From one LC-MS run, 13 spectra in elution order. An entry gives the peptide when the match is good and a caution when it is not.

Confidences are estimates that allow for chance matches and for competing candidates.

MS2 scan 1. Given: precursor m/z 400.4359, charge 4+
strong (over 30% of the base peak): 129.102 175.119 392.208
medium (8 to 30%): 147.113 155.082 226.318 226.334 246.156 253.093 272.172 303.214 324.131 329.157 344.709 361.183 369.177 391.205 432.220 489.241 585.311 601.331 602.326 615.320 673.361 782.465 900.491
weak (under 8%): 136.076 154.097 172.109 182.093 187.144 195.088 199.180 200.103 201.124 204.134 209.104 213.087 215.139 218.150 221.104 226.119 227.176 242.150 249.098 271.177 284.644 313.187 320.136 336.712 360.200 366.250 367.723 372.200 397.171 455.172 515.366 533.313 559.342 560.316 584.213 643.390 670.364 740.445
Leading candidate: DHAMEDPDKKGEAR
Certainty: 99%
Molecular formula: C64H103N21O25S
Calculated mass: 1597.7155 Da
Intensity explained: 26%
Cleavages seen: 10 of 13
Taxon: Rattus norvegicus
Fragment ions:
175.119: y1
900.491: y8
324.131: b3
253.093: b2
432.220: y4
344.709: y6++
246.156: y2
560.316: y5
455.172: b4
584.213: b5

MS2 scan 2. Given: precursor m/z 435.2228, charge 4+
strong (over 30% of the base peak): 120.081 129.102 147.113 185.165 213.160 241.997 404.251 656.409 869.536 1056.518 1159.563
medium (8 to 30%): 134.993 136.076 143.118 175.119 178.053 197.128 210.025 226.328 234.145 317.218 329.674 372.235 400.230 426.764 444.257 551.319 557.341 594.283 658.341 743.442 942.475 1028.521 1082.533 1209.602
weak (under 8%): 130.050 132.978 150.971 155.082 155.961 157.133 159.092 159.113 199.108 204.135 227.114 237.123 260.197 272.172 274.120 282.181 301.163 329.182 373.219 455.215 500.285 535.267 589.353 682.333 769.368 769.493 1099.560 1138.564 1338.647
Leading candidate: SRGVEAARDNMFSGLK
Certainty: 99%
Molecular formula: C72H120N24O24S
Calculated mass: 1736.8628 Da
Intensity explained: 40%
Cleavages seen: 11 of 15
Taxon: Rattus norvegicus
Fragment ions:
120.081: imm(F)
1056.518: b10
129.102: y1-H2O
147.113: y1
404.251: y4
372.235: a4
942.475: b9
594.283: b11++
551.319: y5
400.230: b4
1209.602: y11
317.218: y3
1028.521: a10
301.163: b3
1138.564: y10
260.197: y2
159.113: y3++
227.114: b2-NH3
1338.647: y12

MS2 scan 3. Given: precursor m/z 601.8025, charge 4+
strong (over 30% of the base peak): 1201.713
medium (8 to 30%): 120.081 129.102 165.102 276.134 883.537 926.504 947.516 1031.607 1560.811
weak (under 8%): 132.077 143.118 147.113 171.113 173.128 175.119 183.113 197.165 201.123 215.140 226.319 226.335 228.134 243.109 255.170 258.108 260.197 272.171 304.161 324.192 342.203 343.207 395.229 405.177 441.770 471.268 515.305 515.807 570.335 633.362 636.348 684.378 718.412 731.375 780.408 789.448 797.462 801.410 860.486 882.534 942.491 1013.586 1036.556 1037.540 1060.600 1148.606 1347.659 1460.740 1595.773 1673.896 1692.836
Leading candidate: LNQLENPPQREEDHAPEFIK
Certainty: 90%
Molecular formula: C105H162N30O35
Calculated mass: 2403.1819 Da
Intensity explained: 15%
Cleavages seen: 6 of 19
Taxon: Rattus norvegicus
Fragment ions:
120.081: imm(F)
129.102: y1-H2O
1692.836: y14
147.113: y1
228.134: b2
633.362: y5
1595.773: y13
260.197: y2
Likely co-fragmented peptide: FQELNVQAPR, charge 2, m/z 601.32; its peaks: y1 175.119, y2 272.171, b2 276.134, y3 343.207, b3 405.177, y4 471.268, y5 570.335, y6 684.378, b6 731.375, y7 797.462, y8 926.504

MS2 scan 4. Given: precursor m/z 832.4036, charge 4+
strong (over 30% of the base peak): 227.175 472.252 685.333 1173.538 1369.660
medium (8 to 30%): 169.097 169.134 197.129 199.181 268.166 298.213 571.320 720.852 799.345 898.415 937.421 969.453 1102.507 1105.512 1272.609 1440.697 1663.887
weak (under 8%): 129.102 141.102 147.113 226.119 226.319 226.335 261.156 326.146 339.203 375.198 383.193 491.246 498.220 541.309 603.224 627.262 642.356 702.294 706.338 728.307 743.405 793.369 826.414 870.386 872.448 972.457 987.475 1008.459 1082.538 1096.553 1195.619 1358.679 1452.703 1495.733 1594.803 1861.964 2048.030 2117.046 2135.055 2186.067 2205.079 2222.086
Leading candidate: RLAEAPSC[Carbamidomethyl]SVSISHVGPIADSSPAGSSSQSQEK
Certainty: 90%
Molecular formula: C136H224N42O53S
Calculated mass: 3325.5845 Da
Intensity explained: 15%
Cleavages seen: 16 of 32
Taxon: Rattus norvegicus
Fragment ions:
1105.512: y11
937.421: y9
2205.079: b22-NH3
1008.459: y10
826.414: b16++
129.102: y1-H2O
1594.803: b15
2048.030: b20
1861.964: b18
1495.733: b14
2222.086: b22
2117.046: b21-H2O
793.369: y7
541.309: b5
147.113: y1
491.246: y4
706.338: y6
1358.679: b13
972.457: b9
2135.055: b21

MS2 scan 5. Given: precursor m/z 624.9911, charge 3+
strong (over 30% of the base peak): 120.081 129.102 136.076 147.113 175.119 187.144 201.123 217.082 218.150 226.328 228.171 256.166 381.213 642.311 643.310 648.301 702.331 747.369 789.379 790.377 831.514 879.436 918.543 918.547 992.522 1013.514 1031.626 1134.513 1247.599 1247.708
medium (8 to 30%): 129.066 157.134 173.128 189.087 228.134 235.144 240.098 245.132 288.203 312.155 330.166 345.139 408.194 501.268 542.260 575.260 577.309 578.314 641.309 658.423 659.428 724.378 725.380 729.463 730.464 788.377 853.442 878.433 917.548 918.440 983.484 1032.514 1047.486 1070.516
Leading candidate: KGESVM[Oxidation]VLPTLPEEEAK
Certainty: 90%
Molecular formula: C81H137N19O29S
Calculated mass: 1871.9550 Da
Intensity explained: 19%
Cleavages seen: 7 of 16
Taxon: Rattus norvegicus
Fragment ions:
129.102: y1-H2O
648.301: b6
702.331: y6
747.369: b7
1013.514: y9
201.123: y2-NH3
147.113: y1
218.150: y2
501.268: b5
330.166: y3-NH3

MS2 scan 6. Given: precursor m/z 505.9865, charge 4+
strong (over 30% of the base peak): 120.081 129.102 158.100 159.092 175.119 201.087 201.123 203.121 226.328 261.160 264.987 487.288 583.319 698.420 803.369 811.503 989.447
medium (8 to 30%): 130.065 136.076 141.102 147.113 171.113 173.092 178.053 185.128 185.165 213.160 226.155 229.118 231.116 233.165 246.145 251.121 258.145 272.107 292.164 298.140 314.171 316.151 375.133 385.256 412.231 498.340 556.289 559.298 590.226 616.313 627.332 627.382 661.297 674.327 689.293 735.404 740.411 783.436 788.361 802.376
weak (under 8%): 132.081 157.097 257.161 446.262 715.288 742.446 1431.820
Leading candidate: MVGEKC[Carbamidomethyl]DVLWEDFHQK
Certainty: 90%
Molecular formula: C89H133N23O27S2
Calculated mass: 2019.9183 Da
Intensity explained: 30%
Cleavages seen: 7 of 15
Taxon: Rattus norvegicus
Fragment ions:
203.121: a2
129.102: y1-H2O
159.092: imm(W)
120.081: imm(F)
803.369: y6
989.447: y7
674.327: y5
147.113: y1
412.231: y3
559.298: y4
375.133: internal C[Carbamidomethyl]DV
231.116: b2
258.145: y2-NH3
257.161: y2-H2O
Likely co-fragmented peptide: AELAELPLR, charge 2, m/z 506.30; its peaks: y1 175.119, b2 201.087, b3 314.171, y3 385.256, y4 498.340, b6 627.332, y5 627.382, y6 698.420, y7 811.503

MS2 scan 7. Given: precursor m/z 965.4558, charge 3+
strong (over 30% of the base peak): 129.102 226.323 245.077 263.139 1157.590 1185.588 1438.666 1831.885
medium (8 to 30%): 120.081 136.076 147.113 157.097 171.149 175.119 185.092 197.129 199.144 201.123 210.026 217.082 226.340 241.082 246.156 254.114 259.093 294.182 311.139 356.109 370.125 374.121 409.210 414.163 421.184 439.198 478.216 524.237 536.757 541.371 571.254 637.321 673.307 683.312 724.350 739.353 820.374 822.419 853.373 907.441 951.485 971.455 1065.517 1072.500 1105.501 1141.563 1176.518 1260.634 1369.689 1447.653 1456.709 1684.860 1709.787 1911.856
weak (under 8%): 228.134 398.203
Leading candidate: VVGGRENGSDTLPSSPGSGDQTLPDHAPF
Certainty: 90%
Molecular formula: C122H188N36O46
Calculated mass: 2893.3478 Da
Intensity explained: 32%
Cleavages seen: 8 of 28
Taxon: Rattus norvegicus
Fragment ions:
1185.588: b12
263.139: y2
1438.666: y14
1157.590: a12
683.312: y6
421.184: internal PDHA
1709.787: y17
971.455: b10
1072.500: b11
171.149: a2
1456.709: b15
120.081: imm(F)
536.757: b11++
1369.689: b14
414.163: internal PGSGD
199.144: b2

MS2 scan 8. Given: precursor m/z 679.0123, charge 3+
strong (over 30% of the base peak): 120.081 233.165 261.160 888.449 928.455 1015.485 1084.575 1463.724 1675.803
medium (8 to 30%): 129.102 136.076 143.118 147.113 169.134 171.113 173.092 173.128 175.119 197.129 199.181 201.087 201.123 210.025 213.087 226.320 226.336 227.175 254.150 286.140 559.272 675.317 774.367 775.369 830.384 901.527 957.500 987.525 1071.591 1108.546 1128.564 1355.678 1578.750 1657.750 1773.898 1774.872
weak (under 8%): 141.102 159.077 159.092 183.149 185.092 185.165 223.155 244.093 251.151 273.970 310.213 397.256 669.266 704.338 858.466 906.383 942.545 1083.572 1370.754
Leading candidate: FLVPDYNDEIRQEQLR
Certainty: 90%
Molecular formula: C90H139N25O29
Calculated mass: 2034.0171 Da
Intensity explained: 37%
Cleavages seen: 7 of 15
Taxon: Rattus norvegicus
Fragment ions:
1675.803: y13
233.165: a2
261.160: b2
120.081: imm(F)
1463.724: y11
136.076: imm(Y)
1578.750: y12
175.119: y1
1774.872: y14
559.272: y13+++
1071.591: y8
310.213: internal LVP
942.545: y7
Likely co-fragmented peptide: AEEGYENLLSPSDMTHIK, charge 3, m/z 678.65; its peaks: y1 147.113, b2 201.087, y3 397.256, b8 906.383, y8 928.455, y9 1015.485, y10 1128.564

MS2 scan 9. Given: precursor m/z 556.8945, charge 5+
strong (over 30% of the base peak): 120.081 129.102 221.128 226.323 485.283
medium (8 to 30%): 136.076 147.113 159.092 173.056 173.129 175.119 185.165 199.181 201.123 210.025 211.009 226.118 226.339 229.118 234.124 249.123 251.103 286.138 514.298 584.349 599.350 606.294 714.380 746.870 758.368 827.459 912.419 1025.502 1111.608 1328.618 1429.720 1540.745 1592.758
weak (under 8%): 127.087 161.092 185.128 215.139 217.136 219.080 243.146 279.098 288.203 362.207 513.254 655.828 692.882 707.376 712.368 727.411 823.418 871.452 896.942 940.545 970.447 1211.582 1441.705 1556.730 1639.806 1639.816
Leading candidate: ERVLTQLLGMVC[Carbamidomethyl]DVRPQVHPNYR
Certainty: 60%
Not ruled out: none of these [40%]
Fragment ions:
136.076: imm(Y)
599.350: b5
175.119: y1
1540.745: y12
1639.816: y13
727.411: b6

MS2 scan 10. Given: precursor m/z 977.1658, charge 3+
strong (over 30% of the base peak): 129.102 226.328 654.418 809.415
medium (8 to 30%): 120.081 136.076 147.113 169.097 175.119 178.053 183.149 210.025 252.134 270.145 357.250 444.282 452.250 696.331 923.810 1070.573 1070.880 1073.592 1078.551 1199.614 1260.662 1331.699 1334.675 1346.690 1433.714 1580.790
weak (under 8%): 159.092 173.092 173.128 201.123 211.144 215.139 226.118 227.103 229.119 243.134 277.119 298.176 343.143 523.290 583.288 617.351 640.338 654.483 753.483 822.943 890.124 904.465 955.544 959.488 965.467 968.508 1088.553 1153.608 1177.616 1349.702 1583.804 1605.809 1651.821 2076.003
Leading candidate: HKSDVEIPATVTAFSFEDDSVPLSPLK
Certainty: 99%
Molecular formula: C132H205N31O44
Calculated mass: 2928.4757 Da
Intensity explained: 61%
Cleavages seen: 16 of 26
Taxon: Rattus norvegicus
Fragment ions:
654.418: y6
809.415: b7
129.102: y1-H2O
357.250: y3
120.081: imm(F)
1078.551: b10
1433.714: y13
252.134: internal PAT-H2O
270.145: internal PAT
1199.614: y11
1346.690: y12
444.282: y4
1260.662: b12-H2O
1331.699: b13-H2O
169.097: internal PA
1070.573: y10
183.149: internal IP-CO
1580.790: y14
147.113: y1
696.331: b6
1651.821: y15
959.488: b9-H2O
173.128: internal TV-CO
298.176: internal PLS
1583.804: b15
215.139: internal EI-CO
201.123: internal TV
1349.702: b13
753.483: y7
211.144: internal IP
229.119: internal VE
1177.616: b11
243.134: internal EI
173.092: internal AT
955.544: y9
277.119: internal FE

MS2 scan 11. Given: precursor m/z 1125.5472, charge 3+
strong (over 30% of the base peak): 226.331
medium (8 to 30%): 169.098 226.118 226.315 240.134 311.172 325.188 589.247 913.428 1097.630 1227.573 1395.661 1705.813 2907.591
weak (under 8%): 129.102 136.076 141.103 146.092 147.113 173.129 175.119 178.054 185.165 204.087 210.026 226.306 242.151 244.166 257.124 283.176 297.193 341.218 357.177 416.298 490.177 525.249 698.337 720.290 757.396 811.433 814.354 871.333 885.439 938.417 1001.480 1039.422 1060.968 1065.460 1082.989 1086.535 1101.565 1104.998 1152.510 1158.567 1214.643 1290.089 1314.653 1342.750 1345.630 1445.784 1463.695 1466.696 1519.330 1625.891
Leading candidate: IQDVGLMPMGGM[Oxidation]VPGAVPAAAPAPEAAEEEDLPK
Certainty: 50%
Not ruled out: IQDVGLMPM[Oxidation]GGMVPGAVPAAAPAPEAAEEEDLPK [35%]; none of these [15%]
Taxon: Rattus norvegicus
Fragment ions (first sequence):
1395.661: y13
240.134: internal PAA
1227.573: y11
311.172: internal PAAA
589.247: internal PMGGM[Oxidation]V
226.118: internal PGA
325.188: internal VPGA
1705.813: y17
129.102: y1-H2O
1345.630: b13
490.177: internal PMGGM[Oxidation]
244.166: y2
757.396: b7
1158.567: y24-NH3++
1001.480: y9
698.337: y13++
147.113: y1
242.151: b2
1466.696: y14
357.177: b3

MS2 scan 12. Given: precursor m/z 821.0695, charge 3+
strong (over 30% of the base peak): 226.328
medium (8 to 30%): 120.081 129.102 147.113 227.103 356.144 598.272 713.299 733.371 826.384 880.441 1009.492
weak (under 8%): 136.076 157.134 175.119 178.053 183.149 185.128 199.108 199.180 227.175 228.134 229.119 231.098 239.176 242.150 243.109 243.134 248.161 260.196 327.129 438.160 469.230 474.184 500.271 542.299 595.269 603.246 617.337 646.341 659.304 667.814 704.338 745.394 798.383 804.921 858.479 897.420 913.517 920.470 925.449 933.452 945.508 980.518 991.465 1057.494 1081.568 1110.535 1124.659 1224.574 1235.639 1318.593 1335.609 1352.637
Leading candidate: LAPEELEDLVQNTEFSEQELK
Certainty: 99%
Molecular formula: C107H169N25O41
Calculated mass: 2460.1908 Da
Intensity explained: 41%
Cleavages seen: 11 of 20
Fragment ions:
880.441: y7
733.371: y6
713.299: internal PEELED
129.102: y1-H2O
120.081: imm(F)
356.144: internal PEE
1009.492: y8
147.113: y1
598.272: internal PEELE
1224.574: y10
157.134: a2
185.128: b2
260.196: y2
897.420: b8
1110.535: y9
469.230: internal PEEL
646.341: y5
1335.609: y11-NH3
667.814: y11-H2O++
500.271: y4-NH3
1352.637: y11
991.465: y8-H2O
474.184: internal SEQE

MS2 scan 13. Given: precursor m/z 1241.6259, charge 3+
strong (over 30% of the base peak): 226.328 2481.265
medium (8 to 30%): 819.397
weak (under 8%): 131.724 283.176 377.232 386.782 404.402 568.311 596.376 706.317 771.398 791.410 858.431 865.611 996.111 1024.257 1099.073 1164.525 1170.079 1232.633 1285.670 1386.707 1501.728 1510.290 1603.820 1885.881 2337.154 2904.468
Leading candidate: DGIEPGHIPGSVNIPFTEFLTSEGLEKSPEEIQR
Certainty: 60%
Not ruled out: none of these [40%]
Fragment ions:
819.397: b8
2904.468: y26
1386.707: b14
706.317: b7
771.398: y6
858.431: y7
2337.154: y20
568.311: internal PGSVNI
1285.670: y11
1501.728: y13

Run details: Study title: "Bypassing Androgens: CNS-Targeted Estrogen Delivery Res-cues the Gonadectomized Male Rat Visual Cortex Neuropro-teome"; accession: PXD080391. Sample source (organism): Rattus norvegicus. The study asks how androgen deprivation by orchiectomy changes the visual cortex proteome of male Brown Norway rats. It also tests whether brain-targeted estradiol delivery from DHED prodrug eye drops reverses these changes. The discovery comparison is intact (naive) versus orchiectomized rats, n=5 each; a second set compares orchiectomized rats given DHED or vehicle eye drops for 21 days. Visual cortex homogenized in 8 M urea, reduced, alkylated, trypsin digested, C18 cleanup; nanoLC on PepMap Neo C18 with Orbitrap Exploris 480, positive mode, DDA (90 min gradient) and DIA (60 min, variable 8 m/z windows). Recorded for this sample: strain: Brown Norway; material: visual cortex. Cleaved with trypsin. Run on Orbitrap Exploris 480.